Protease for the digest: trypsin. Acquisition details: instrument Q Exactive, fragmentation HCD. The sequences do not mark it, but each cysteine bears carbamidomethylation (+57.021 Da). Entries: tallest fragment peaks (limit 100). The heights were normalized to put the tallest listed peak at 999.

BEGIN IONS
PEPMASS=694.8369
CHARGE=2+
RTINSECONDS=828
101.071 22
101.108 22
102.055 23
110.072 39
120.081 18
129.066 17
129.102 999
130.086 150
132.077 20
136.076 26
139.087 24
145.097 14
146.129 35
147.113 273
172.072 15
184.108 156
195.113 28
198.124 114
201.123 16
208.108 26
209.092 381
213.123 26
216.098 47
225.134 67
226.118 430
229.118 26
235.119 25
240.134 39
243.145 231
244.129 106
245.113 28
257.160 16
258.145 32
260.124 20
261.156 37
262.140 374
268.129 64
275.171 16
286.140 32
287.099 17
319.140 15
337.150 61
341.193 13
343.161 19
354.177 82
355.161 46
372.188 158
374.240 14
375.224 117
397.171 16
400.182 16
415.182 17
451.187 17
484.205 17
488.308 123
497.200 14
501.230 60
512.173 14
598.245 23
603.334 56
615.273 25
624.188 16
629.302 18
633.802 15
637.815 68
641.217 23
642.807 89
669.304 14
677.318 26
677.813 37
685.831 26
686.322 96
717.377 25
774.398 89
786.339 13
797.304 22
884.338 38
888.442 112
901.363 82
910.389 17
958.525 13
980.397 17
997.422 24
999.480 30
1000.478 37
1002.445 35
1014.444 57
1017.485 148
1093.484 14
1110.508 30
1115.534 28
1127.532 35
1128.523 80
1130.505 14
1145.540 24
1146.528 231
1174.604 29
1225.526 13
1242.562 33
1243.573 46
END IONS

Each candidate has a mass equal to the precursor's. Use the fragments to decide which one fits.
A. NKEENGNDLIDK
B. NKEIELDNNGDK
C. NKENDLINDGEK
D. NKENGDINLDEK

Candidate A, NKEENGNDLIDK. Matches among the b and y ions: 21 for A, 9 for B, 7 for C and 7 for D.

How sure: 99%
Fragment assignments: y1-H2O at 129.102, b2-NH3 at 226.118, y2 at 262.140, y1 at 147.113, y10 at 1146.528, b2 at 243.145, b3 at 372.188, y1-NH3 at 130.086, y9 at 1017.485, y4 at 488.308, y3 at 375.224, y8 at 888.442, y2-H2O at 244.129, precursor-NH3^2 at 686.322, y7 at 774.398, b3-H2O at 354.177, b8 at 901.363, y10-H2O at 1128.523, y11^2 at 637.815, b2-H2O at 225.134, b4 at 501.230, b9 at 1014.444, y5 at 603.334, b3-NH3 at 355.161, b11 isotope at 1243.573, int. KE-H2O at 240.134, b8-NH3 at 884.338, y9-H2O isotope at 1000.478, b10 at 1127.532, b11 at 1242.562, int. KE at 258.145, y9-H2O at 999.480, b10-NH3 at 1110.508, y2-NH3 at 245.113, int. DL at 229.118, precursor-H2O^2 at 685.831, b5 at 615.273, y6 at 717.377, b9-NH3 at 997.422, immonium E at 102.055, b5-NH3 at 598.245, immonium K at 101.108, int. NDL at 343.161, y11-NH3^2 at 629.302, b4-NH3 at 484.205, int. GND at 287.099, b8^2 at 451.187, int. DL-CO at 201.123, int. GNDL at 400.182, int. NG at 172.072, b11-NH3 at 1225.526, b7 at 786.339